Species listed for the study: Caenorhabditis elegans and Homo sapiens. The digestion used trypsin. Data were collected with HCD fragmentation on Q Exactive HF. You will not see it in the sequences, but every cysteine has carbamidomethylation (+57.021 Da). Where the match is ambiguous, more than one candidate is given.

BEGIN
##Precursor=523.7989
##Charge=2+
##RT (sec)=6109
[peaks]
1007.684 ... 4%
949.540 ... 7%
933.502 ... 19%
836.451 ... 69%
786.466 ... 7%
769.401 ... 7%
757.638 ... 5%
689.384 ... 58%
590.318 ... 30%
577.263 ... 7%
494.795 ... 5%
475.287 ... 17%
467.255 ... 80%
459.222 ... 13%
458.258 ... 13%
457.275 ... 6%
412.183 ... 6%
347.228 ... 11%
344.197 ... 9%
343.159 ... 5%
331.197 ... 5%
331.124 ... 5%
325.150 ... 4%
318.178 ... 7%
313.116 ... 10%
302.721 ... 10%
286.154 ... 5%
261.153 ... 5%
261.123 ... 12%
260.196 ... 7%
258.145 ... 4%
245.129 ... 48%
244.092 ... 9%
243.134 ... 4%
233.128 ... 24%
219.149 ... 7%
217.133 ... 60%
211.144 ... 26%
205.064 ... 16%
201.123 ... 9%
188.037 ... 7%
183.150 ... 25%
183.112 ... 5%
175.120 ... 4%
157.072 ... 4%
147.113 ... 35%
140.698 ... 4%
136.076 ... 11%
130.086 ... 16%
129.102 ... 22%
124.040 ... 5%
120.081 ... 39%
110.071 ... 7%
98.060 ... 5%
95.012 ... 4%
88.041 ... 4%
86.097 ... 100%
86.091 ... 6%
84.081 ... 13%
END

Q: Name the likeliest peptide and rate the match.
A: LPFVDQSIK
ID confidence: almost certain
Other candidates: nothing close

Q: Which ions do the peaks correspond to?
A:
| m/z | ion |
|---|---|
| 147.113 | y1 |
| 260.196 | y2 |
| 347.228 | y3 |
| 475.287 | y4 |
| 590.318 | y5 |
| 689.384 | y6 |
| 836.451 | y7 |
| 933.502 | y8 |
| 467.255 | y8^2 |
| 211.144 | b2 |
| 457.275 | b4 |
| 129.102 | y1-H2O |
| 130.086 | y1-NH3 |
| 458.258 | y4-NH3 |
| 183.150 | a2 |
| 183.112 | internal SI-H2O |
| 201.123 | internal SI |
| 217.133 | internal PF-CO |
| 244.092 | internal DQ |
| 245.129 | internal PF |
| 313.116 | internal DQS-H2O |
| 331.124 | internal DQS |
| 343.159 | internal VDQ |
| 344.197 | internal PFV |
| 459.222 | internal PFVD |
| 84.081 | imm K-NH3 |
| 86.097 | imm L/I |
| 120.081 | imm F |